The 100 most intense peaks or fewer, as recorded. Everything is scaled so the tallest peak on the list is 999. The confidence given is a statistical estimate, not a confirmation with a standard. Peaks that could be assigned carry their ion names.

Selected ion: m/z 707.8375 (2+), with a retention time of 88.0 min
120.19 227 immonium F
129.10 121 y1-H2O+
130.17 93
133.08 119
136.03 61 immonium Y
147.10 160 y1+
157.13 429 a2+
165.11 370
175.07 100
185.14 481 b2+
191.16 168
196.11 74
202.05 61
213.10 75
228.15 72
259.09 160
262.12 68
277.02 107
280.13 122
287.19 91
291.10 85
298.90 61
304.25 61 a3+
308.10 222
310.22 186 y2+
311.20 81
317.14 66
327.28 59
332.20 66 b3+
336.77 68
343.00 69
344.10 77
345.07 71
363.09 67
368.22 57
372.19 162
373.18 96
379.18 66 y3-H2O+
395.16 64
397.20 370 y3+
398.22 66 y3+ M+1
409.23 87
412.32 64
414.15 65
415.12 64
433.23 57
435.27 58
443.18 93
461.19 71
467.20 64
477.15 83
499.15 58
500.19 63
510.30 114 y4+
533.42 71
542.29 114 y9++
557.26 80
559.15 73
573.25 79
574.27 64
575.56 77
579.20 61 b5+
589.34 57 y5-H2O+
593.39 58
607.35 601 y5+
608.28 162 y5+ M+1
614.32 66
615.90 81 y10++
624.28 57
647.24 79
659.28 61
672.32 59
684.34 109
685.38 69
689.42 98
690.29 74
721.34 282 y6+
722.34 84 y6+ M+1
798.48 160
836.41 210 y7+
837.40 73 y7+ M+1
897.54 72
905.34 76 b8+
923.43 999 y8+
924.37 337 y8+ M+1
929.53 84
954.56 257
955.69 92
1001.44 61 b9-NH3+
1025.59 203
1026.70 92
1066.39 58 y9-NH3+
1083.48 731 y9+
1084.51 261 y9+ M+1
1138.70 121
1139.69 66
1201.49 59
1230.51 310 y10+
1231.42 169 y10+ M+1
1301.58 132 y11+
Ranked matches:
1) LAFC(cam)SDNPLSYK, probability 0.99
Modified residues: carbamidomethylation on C4
Molecular formula: C63H95N15O20S
Backbone bonds with an ion: 11 of 11
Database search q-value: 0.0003
Residues the ladder does not order: none

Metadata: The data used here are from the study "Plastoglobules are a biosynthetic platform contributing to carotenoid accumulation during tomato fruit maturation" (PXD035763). The sample was obtained from Solanum lycopersicum. Sample conditions: strain: Micro-Tom; material: fruit plastoglobules. Protein digestion was performed with trypsin. Acquisition was done on Orbitrap Exploris 480. Fragments were measured at unit resolution, so match them within 0.5 m/z.